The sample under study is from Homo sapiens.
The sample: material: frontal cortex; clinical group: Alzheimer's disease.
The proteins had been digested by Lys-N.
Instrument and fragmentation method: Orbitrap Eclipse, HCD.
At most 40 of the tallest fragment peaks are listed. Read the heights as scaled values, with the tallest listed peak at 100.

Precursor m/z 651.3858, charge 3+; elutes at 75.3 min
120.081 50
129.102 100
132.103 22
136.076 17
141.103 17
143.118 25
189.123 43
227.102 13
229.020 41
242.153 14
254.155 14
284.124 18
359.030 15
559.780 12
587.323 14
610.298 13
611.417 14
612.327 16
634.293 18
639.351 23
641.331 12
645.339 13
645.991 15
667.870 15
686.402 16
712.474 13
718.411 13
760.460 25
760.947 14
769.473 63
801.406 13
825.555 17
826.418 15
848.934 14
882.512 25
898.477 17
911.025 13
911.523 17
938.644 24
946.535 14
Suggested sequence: KKALGITLIKGIDEGPEGL
Assignment confidence: 90%
Other possibilities: none close
Elemental formula: C88H154N22O27
Error: +0.1 ppm
Explained intensity: 50%
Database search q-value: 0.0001
Protein match: Glycerol-3-phosphate dehydrogenase 1-like protein (GPD1L, Q8N335)
Taxon: Homo sapiens
Neutral mass: 1951.136 Da
Order not fixed by the main ion series: A3-I6, K10-G15, P16-E17
Fragment assignments: 129.102 -> b2 2+, 132.103 -> y1, 189.123 -> y2, 227.102 -> internal PE, 284.124 -> internal EGP, 611.417 -> b6, 612.327 -> y12-NH3 2+, 712.474 -> b7, 760.460 -> b15-H2O 2+, 760.947 -> b15-NH3 2+, 769.473 -> b15 2+, 825.555 -> b8, 882.512 -> b17 2+, 911.025 -> b18 2+, 911.523 -> b18 2+ 13C, 938.644 -> b9